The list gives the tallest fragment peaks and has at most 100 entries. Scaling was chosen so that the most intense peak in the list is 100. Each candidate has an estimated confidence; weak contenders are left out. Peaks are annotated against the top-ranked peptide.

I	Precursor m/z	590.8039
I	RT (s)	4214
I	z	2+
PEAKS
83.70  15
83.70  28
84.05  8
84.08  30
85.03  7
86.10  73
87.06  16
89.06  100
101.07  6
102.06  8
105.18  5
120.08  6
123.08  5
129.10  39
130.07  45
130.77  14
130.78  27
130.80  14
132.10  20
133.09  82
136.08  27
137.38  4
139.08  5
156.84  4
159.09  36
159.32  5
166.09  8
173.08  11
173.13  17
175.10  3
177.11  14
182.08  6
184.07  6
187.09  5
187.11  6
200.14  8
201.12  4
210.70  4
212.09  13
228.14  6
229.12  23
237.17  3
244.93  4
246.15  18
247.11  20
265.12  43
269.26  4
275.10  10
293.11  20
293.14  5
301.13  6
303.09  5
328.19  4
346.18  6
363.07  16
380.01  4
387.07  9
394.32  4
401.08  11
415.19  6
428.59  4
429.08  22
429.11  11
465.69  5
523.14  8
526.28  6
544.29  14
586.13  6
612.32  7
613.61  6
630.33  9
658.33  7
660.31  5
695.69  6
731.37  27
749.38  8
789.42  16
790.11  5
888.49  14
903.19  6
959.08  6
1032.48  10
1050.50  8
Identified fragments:
132.10  y1 +L
246.15  y2 +N
789.42  y6
888.49  y7 +V
526.28  y8++ +Y
293.11  b2 +EY
749.38  b6
228.14  y2-H2O
229.12  y2-NH3
415.19  y3-NH3
275.10  b2-H2O
630.33  b5-H2O
731.37  b6-H2O
1032.48  b8-NH3
102.06  a1
265.12  a2
544.29  KQTW internal
84.05  immonium E-H2O
84.08  immonium K-NH3
86.10  immonium L/I
87.06  immonium N
101.07  immonium Q
136.08  immonium Y
159.09  immonium W
Peptide call: EYVKQTWNL
Conf.: 99%
Molecular formula: C55H81N13O16; Bonds covered: 6 of 8; Neutral mass: 1179.593 Da

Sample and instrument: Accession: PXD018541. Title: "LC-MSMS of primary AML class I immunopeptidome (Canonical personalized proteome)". Sample: Homo sapiens. Recorded for this sample: material: leukemic blasts; clinical group: acute myeloid leukemia; extract: MHC class I peptides. No protease was used to prepare these peptides. The instrument was Q Exactive HF.